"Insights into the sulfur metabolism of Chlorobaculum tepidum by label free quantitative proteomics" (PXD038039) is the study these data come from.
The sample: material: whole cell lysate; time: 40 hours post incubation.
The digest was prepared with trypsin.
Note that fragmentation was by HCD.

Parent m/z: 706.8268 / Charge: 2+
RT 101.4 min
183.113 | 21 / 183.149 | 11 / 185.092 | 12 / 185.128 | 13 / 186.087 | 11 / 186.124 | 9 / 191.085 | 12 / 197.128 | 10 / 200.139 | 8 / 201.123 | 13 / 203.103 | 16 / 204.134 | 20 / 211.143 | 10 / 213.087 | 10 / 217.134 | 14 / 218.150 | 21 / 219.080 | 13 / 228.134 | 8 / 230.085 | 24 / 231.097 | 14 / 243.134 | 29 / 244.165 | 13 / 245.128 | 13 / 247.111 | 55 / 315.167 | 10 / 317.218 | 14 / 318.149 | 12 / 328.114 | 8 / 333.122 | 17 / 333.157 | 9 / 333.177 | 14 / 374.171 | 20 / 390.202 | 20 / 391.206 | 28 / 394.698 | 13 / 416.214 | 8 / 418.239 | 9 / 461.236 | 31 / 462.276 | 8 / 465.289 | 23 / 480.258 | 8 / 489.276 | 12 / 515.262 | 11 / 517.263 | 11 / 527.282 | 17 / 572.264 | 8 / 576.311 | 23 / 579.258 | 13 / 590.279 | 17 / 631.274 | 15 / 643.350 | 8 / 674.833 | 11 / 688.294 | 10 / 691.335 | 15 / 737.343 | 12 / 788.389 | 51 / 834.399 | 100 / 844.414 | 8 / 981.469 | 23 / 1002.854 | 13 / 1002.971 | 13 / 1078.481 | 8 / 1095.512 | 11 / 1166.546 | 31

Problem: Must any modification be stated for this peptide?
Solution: Yes. Mods: oxidation on M2.

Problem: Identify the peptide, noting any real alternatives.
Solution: VM(ox)ANFPFEGAEGK - firm

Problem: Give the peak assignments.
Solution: 204.134 -> y2 +GK, 333.177 -> y3 +E, 461.236 -> y5 +GA, 590.279 -> y6 +E, 737.343 -> y7 +F, 834.399 -> y8 +P, 981.469 -> y9 +F, 1095.512 -> y10 +N, 1166.546 -> y11 +A, 247.111 -> b2 +VM(ox), 318.149 -> b3 +A, 579.258 -> b5 +NF, 186.124 -> y2-18, 315.167 -> y3-18, 572.264 -> y6-18, 1078.481 -> y10-17, 183.113 -> b2-64, 515.262 -> b5-64, 674.833 -> parent-64(2+), 333.122 -> int. M(ox)AN, 333.157 -> int. ANF, 374.171 -> int. PFE, 631.274 -> int. PFEGAE

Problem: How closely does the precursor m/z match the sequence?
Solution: The expected m/z is 706.8294, making the error -3.6 ppm.

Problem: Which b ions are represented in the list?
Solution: b2, b3 and b5.

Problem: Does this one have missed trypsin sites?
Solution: Missed sites: 0.